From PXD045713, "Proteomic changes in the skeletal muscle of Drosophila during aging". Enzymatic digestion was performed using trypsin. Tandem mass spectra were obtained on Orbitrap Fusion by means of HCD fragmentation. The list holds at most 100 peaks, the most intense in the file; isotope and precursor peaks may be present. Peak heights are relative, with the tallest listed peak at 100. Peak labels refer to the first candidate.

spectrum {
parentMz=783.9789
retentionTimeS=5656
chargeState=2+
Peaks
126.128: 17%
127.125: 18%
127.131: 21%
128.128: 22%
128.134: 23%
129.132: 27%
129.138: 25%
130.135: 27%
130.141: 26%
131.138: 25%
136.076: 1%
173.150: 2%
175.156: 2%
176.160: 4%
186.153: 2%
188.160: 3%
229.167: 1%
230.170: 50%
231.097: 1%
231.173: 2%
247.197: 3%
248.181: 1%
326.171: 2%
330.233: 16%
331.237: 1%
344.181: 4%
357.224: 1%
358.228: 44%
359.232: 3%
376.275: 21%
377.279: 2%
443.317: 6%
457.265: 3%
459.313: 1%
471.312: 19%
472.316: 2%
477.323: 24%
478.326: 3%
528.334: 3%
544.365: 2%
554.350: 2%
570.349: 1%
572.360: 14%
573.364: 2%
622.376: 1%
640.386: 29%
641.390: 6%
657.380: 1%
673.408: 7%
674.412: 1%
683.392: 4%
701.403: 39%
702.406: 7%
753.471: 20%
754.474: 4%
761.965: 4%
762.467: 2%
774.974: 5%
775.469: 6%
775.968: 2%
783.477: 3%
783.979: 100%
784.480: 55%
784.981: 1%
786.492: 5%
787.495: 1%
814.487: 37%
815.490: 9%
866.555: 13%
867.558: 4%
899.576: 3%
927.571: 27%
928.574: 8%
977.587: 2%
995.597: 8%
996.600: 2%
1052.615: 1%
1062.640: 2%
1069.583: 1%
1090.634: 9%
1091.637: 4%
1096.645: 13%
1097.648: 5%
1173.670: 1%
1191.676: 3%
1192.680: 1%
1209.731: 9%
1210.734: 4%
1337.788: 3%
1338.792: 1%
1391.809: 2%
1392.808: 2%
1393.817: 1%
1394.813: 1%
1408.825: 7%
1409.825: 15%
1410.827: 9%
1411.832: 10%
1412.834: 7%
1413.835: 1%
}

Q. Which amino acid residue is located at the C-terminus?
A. The residue is lysine (K).

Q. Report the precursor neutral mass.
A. 1565.943 Da. Working: subtract the proton mass 1.00728 from the m/z, then multiply by 2.

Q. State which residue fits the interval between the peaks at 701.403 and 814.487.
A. Observed 113.084, residue mass 113.084, matched to leucine or isoleucine (L/I).

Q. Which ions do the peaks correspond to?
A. 376.275 [y1], 477.323 [y2], 640.386 [y3], 753.471 [y4], 866.555 [y5], 995.597 [y6], 1096.645 [y7], 1209.731 [y8], 358.228 [b1], 471.312 [b2], 572.360 [b3], 701.403 [b4], 814.487 [b5], 927.571 [b6], 1090.634 [b7], 1191.676 [b8], 459.313 [y2-18], 622.376 [y3-18], 977.587 [y6-18], 554.350 [b3-18], 683.392 [b4-18], 1173.670 [b8-18], 330.233 [a1], 443.317 [a2], 544.365 [a3], 673.408 [a4], 786.492 [a5], 899.576 [a6], 1062.640 [a7], 774.974 [precursor-18^2], 775.469 [precursor-17^2], 783.979 [precursor^2], 231.097 [int TE], 326.171 [int LTE-18], 344.181 [int LTE], 457.265 [int LTEL], 136.076 [immonium Y], 230.170 [cleaved tag], 126.128 [reporter], 127.125 [reporter], 127.131 [reporter], 128.128 [reporter], 128.134 [reporter], 129.132 [reporter], 129.138 [reporter], 130.135 [reporter], 130.141 [reporter], 131.138 [reporter], 231.173 [cleaved tag+i], 331.237 [a1+i], 359.232 [b1+i], 377.279 [y1+i], 472.316 [b2+i], 478.326 [y2+i], 573.364 [b3+i], 641.390 [y3+i], 674.412 [a4+i], 702.406 [b4+i], 754.474 [y4+i], 775.968 [precursor-17^2+i], 784.480 [precursor^2+i], 784.981 [precursor^2+2i], 787.495 [a5+i], 815.490 [b5+i], 867.558 [y5+i], 928.574 [b6+i], 996.600 [y6+i], 1091.637 [b7+i], 1097.648 [y7+i], 1192.680 [b8+i], 1210.734 [y8+i]

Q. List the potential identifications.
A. (+229.16)-QLTELLYTK(+229.16), probability 0.99

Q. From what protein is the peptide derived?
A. Endoribonuclease Arlr (Arlr, Q9VZ49), residues 335 to 343.

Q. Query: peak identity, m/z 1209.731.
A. What appears at m/z 1209.731 is y8, namely the last 8 residues (LTELLYTK), charge 1+.